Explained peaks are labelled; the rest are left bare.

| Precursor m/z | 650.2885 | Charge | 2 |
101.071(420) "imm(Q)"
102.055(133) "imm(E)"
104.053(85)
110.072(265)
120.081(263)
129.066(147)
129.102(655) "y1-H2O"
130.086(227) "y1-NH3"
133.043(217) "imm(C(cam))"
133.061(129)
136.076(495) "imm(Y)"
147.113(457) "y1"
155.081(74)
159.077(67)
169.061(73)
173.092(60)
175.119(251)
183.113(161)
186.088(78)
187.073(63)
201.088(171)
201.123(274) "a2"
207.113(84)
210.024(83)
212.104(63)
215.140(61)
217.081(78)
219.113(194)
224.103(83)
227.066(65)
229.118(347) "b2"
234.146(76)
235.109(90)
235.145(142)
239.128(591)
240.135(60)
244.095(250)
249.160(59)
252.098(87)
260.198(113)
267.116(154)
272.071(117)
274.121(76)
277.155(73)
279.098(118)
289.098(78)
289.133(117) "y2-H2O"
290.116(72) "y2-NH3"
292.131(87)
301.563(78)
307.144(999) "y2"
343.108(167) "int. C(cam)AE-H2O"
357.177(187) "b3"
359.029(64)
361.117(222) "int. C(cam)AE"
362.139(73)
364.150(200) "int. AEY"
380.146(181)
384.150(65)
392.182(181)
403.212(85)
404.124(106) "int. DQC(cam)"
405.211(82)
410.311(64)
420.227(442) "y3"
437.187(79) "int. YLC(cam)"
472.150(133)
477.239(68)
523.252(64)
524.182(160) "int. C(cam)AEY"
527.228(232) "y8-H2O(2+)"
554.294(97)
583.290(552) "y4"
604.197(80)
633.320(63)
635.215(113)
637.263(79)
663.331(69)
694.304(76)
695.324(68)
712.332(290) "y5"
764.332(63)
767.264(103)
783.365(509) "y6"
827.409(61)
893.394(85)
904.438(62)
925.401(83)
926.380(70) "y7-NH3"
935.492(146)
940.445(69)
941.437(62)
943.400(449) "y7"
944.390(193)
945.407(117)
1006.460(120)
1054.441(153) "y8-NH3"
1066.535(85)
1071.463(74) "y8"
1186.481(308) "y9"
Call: IDQC(cam)AEYLC(cam)K
Confidence: 0.99
Close rivals: none in contention
Modifications: carbamidomethylation on C4 and carbamidomethylation on C9
Molecular formula: C54H86N14O19S2
Theoretical neutral mass: 1298.5635 Da
Protein: ATP citrate synthase (DPMN_063159, A0A9D4CAR3)
Location: 218-227

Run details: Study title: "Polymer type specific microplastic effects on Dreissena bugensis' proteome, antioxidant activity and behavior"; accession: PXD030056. In terms of species, the sample is from Dreissena rostriformis bugensis. Quagga mussels (Dreissena bugensis) were exposed for nine days to microplastic particles of polyamide, polyethylene terephthalate, polystyrene or polylactic acid, or to ground mussel shell as a natural particle control. Behaviour, antioxidant enzyme activity and the digestive gland proteome were compared between exposure groups. Digestion was done with trypsin. Acquired on Q Exactive HF-X.